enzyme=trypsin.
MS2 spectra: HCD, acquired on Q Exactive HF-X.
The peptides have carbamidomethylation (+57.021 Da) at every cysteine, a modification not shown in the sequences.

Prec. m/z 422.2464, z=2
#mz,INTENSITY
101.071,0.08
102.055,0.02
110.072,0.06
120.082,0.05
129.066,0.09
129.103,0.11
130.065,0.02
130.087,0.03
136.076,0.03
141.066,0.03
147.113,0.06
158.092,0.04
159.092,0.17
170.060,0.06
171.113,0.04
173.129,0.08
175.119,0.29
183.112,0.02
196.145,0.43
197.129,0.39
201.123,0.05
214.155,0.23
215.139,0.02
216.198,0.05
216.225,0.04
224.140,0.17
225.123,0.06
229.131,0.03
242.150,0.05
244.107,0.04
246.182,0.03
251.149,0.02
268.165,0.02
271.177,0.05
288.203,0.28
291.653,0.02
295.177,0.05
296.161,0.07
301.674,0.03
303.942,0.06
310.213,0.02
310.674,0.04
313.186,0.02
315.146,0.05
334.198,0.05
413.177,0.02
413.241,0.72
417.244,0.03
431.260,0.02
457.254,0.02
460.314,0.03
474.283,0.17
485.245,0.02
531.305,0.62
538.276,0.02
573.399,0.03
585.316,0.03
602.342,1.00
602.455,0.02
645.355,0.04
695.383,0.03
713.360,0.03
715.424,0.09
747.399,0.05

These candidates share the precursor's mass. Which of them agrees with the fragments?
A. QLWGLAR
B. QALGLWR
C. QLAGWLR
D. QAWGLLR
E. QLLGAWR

Pick C, QLAGWLR. The counts of b and y ions that match are 6 for A, 5 for B, 9 for C, 3 for D and 5 for E.

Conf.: high
Identified fragments: 175.119 [y1 +R] | 288.203 [y2 +L] | 474.283 [y3 +W] | 531.305 [y4 +G] | 602.342 [y5 +A] | 301.674 [y5++] | 715.424 [y6 +L] | 242.150 [b2 +QL] | 313.186 [b3 +A] | 158.092 [y1-NH3] | 271.177 [y2-NH3] | 457.254 [y3-NH3] | 585.316 [y5-NH3] | 224.140 [b2-H2O] | 225.123 [b2-NH3] | 295.177 [b3-H2O] | 296.161 [b3-NH3] | 538.276 [b5-H2O] | 101.071 [a1] | 214.155 [a2] | 413.241 [p-H2O++] | 129.066 [internal AG] | 244.107 [internal GW] | 315.146 [internal AGW] | 159.092 [imm(W)]